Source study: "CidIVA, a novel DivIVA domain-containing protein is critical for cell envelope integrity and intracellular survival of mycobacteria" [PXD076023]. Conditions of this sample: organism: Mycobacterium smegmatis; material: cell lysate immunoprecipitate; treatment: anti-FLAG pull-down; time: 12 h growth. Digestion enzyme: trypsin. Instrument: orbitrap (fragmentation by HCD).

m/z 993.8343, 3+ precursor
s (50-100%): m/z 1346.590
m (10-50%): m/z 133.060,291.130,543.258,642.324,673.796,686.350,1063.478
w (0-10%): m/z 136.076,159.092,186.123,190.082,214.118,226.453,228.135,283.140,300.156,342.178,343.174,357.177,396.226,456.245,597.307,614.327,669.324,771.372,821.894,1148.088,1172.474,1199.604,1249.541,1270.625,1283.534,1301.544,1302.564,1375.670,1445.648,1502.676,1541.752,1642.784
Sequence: NVQVDEPVEITITGPGEGNTAYGHVQVR (toss-up, 60%) or other (toss-up, 40%)
Observed mass: 2978.481 Da
Ions assigned: 1541.752 = y(15); 771.372 = y(15)²⁺; 1642.784 = y(16); 821.894 = y(16)²⁺; 1148.088 = y(22)²⁺; 214.118 = b(2); 342.178 = b(3); 186.123 = a(2); 136.076 = Y immonium